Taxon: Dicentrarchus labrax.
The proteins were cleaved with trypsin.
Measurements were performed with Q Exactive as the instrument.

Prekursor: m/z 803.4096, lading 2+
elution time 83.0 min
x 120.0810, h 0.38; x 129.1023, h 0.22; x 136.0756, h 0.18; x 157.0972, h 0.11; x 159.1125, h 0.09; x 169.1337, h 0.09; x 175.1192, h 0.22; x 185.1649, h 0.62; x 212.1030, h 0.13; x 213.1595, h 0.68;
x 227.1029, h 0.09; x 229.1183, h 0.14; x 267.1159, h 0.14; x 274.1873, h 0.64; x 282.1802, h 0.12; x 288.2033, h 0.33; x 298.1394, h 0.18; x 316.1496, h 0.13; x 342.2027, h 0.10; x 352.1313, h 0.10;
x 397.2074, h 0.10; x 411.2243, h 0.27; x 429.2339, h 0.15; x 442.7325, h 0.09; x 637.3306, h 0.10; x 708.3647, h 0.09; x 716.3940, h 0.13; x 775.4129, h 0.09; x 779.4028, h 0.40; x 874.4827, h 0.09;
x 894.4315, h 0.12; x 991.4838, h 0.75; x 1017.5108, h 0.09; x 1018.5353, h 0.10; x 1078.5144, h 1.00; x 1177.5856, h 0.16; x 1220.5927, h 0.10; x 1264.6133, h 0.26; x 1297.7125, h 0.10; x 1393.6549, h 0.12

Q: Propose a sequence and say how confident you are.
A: IVESVSPDAAFTDVR
Confidence: secure

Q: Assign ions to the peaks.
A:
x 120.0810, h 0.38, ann imm(F); x 129.1023, h 0.22, ann unassigned; x 136.0756, h 0.18, ann unassigned; x 157.0972, h 0.11, ann unassigned; x 159.1125, h 0.09, ann unassigned; x 169.1337, h 0.09, ann unassigned; x 175.1192, h 0.22, ann y1; x 185.1649, h 0.62, ann a2; x 212.1030, h 0.13, ann unassigned; x 213.1595, h 0.68, ann b2;
x 227.1029, h 0.09, ann unassigned; x 229.1183, h 0.14, ann internal VE; x 267.1159, h 0.14, ann unassigned; x 274.1873, h 0.64, ann y2; x 282.1802, h 0.12, ann unassigned; x 288.2033, h 0.33, ann unassigned; x 298.1394, h 0.18, ann internal VES-H2O; x 316.1496, h 0.13, ann internal VES; x 342.2027, h 0.10, ann b3; x 352.1313, h 0.10, ann unassigned;
x 397.2074, h 0.10, ann unassigned; x 411.2243, h 0.27, ann b4-H2O; x 429.2339, h 0.15, ann b4; x 442.7325, h 0.09, ann unassigned; x 637.3306, h 0.10, ann y5; x 708.3647, h 0.09, ann y6; x 716.3940, h 0.13, ann unassigned; x 775.4129, h 0.09, ann unassigned; x 779.4028, h 0.40, ann y7; x 874.4827, h 0.09, ann unassigned;
x 894.4315, h 0.12, ann y8; x 991.4838, h 0.75, ann y9; x 1017.5108, h 0.09, ann unassigned; x 1018.5353, h 0.10, ann unassigned; x 1078.5144, h 1.00, ann y10; x 1177.5856, h 0.16, ann y11; x 1220.5927, h 0.10, ann unassigned; x 1264.6133, h 0.26, ann y12; x 1297.7125, h 0.10, ann unassigned; x 1393.6549, h 0.12, ann y13

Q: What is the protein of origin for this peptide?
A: Uncharacterized protein (A0A8P4GRV6), residues 121 to 135.

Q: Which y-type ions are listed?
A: y1, y2, y5, y6, y7, y8, y9, y10, y11, y12 and y13.

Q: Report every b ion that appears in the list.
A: b2, b3 and b4.